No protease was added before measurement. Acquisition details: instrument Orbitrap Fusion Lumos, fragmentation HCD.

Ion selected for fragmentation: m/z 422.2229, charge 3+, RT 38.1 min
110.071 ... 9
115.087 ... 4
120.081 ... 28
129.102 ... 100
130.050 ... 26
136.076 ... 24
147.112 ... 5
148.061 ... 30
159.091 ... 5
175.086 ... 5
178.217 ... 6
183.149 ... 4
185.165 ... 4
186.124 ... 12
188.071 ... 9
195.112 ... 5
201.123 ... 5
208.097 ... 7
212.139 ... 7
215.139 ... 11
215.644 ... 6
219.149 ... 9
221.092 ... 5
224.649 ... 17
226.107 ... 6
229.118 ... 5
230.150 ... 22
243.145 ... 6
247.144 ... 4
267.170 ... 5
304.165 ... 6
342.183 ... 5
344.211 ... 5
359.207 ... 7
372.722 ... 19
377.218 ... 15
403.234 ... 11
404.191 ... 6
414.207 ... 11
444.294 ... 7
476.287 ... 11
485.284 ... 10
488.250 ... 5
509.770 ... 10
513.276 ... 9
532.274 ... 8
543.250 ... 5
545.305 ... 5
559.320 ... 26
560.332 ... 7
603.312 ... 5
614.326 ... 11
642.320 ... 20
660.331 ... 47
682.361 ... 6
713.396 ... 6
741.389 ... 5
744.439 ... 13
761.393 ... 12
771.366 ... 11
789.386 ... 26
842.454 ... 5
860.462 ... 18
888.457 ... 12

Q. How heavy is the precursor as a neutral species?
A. By the relation M = (m/z − 1.00728) × 3, M is 1263.647 Da.

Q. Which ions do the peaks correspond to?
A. y(1) at 148.061 | y(4) at 532.274 | y(5) at 603.312 | y(6) at 660.331 | b(2) at 230.150 | b(3) at 377.218 | b(4) at 476.287 | b(9)(2+) at 509.770 | y(1)-18 at 130.050 | y(2)-18 at 229.118 | y(6)-18 at 642.320 | y(7)-18 at 771.366 | b(2)-18 at 212.139 | b(3)-18 at 359.207 | EGAR internal at 414.207 | imm. F at 120.081

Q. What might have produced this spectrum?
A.
1. TKFVEGAREVE (99%)